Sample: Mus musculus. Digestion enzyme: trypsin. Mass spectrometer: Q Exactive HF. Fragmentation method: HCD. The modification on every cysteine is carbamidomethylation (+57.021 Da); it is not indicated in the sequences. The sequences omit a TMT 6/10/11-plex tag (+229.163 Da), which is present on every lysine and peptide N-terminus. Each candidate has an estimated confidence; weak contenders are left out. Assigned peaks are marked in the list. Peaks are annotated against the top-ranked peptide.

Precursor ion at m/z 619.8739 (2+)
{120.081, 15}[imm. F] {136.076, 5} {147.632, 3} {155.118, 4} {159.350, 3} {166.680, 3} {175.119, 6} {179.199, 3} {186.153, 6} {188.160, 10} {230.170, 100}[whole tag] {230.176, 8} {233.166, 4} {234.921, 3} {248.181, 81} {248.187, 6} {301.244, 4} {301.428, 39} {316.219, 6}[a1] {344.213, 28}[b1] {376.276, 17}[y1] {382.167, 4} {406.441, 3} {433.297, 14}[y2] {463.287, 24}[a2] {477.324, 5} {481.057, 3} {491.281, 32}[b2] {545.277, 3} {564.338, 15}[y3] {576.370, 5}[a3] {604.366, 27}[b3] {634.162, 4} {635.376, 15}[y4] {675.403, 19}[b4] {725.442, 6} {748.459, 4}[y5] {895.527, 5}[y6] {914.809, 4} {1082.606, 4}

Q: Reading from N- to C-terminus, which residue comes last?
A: K = lysine.

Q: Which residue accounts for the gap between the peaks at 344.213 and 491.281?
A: The match is phenylalanine (F): gap 147.068, residue mass 147.068.

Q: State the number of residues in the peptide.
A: 7 residues.

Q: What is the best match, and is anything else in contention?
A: NFIAMGK [high]

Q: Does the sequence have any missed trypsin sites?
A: Zero missed sites.

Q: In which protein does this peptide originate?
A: BAR/IMD domain-containing adapter protein 2 (Baiap2, Q8BKX1), residues 30 to 36.

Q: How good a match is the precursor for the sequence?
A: The deviation from the calculated m/z of 619.8702 is +6.0 ppm.